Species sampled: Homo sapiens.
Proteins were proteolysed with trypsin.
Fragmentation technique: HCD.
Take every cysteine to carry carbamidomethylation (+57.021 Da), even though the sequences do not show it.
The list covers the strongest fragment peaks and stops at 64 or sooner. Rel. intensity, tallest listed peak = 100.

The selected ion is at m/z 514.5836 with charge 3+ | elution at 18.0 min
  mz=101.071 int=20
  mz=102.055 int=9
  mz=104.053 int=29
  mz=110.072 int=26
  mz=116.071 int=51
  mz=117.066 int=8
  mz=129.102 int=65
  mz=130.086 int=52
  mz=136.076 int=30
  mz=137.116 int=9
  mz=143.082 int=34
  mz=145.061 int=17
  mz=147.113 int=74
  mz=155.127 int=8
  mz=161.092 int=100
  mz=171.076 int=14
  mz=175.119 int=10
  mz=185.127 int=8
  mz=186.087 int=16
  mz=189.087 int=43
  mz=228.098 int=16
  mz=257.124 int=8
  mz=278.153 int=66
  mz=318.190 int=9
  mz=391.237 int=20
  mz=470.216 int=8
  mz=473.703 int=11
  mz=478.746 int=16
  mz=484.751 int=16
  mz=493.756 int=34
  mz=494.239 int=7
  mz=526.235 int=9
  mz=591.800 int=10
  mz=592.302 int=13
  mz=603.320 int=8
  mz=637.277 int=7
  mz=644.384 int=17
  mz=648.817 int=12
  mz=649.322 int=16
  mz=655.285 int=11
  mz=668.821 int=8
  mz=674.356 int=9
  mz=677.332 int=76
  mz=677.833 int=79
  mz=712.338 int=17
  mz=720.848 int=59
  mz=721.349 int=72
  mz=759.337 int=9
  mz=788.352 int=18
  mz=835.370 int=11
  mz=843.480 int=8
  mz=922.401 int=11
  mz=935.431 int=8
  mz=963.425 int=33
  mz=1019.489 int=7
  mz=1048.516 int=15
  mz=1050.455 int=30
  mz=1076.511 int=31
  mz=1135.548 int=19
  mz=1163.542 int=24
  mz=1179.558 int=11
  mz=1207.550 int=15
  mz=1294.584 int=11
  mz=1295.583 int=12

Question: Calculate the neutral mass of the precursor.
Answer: 1540.729 Da, the result of (m/z minus 1.00728) times 3.

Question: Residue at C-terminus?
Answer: Lysine (K)

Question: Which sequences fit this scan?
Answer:
#1 TSGNSQREYQLMK	99%

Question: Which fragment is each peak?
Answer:
101.071 immonium Q
102.055 immonium E
104.053 immonium M
117.066 int SG-CO
129.102 y1-H2O
130.086 y1-NH3
136.076 immonium Y
145.061 int SG
147.113 y1
161.092 a2
171.076 b2-H2O
189.087 b2
228.098 b3-H2O
278.153 y2
391.237 y3
591.800 y9 2+
592.302 y9 2+ M+1
648.817 y10 2+
649.322 y10 2+ M+1
668.821 y11-NH3 2+
677.332 y11 2+
677.833 y11 2+ M+1
712.338 y12-NH3 2+
720.848 y12 2+
721.349 y12 2+ M+1